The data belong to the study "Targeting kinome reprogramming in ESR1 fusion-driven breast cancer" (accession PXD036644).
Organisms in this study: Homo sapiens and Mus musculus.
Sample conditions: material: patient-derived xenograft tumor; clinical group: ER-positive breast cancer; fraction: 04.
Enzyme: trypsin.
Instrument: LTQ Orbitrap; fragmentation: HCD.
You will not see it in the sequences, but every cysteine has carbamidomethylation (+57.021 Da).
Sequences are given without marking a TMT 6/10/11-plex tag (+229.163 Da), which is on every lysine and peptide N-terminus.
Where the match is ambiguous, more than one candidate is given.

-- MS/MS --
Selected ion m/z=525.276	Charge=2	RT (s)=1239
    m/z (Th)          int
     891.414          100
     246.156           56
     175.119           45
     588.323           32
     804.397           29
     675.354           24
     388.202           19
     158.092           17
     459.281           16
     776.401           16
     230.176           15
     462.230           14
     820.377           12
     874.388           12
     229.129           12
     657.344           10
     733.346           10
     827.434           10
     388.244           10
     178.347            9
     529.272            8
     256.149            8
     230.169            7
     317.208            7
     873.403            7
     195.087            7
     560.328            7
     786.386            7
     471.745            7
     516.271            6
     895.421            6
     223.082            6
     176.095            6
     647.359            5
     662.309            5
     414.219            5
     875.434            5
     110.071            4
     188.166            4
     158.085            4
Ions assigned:
ion	m/z
y1 +R	175.119
y2 +A	246.156
y4 +SE	462.230
y6 +AE	662.309
y7 +A	733.346
b1 +S	317.208
b2 +A	388.244
b3 +A	459.281
b4 +E	588.323
b5 +S	675.354
b6 +E	804.397
b7 +A	875.434
y1-17	158.092
y2-17	229.129
b5-18	657.344
b6-18	786.386
a4	560.328
a5	647.359
a6	776.401
precursor-18(2+)	516.271
tag ion	230.169
Proposed peptide: SAAESEAR (0.90)
Mods: only the fixed ones
Monoisotopic mass: 1048.5352 Da
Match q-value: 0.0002
Neutral mass: 1048.537 Da